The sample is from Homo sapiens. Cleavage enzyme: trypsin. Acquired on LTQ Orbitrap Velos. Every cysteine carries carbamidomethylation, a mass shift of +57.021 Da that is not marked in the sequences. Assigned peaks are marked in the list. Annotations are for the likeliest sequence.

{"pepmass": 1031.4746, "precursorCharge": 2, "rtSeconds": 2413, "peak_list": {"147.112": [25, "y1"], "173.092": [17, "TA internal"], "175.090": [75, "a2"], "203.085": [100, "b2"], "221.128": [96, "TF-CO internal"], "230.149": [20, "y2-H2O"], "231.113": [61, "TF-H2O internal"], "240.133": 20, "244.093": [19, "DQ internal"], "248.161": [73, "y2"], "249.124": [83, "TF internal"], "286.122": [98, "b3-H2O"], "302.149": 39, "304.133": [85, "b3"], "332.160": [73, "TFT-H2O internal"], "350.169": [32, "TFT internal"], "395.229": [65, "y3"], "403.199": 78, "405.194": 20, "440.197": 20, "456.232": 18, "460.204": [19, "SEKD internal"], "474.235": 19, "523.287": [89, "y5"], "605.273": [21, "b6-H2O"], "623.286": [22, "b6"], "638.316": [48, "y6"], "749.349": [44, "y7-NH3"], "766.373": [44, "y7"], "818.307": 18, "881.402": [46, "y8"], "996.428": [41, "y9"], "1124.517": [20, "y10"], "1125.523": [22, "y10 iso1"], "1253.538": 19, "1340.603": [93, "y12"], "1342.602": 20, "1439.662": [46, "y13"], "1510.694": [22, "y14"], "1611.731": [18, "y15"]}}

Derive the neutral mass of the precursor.
2060.935 Da = 2 × (m/z − 1.00728).

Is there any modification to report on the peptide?
Negative.

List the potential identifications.
1) AMTFTAVSEKDDQDGAFTK 0.99

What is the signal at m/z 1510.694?
That peak, m/z 1510.694, is y14: the last 14 residues (AVSEKDDQDGAFTK), charge 1+.

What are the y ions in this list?
y1, y2, y3, y5, y6, y7, y8, y9, y10, y12, y13, y14 and y15.

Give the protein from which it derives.
Bleomycin hydrolase (BLMH, Q13867), residues 373 to 391.

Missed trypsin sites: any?
The count is 1, after K10.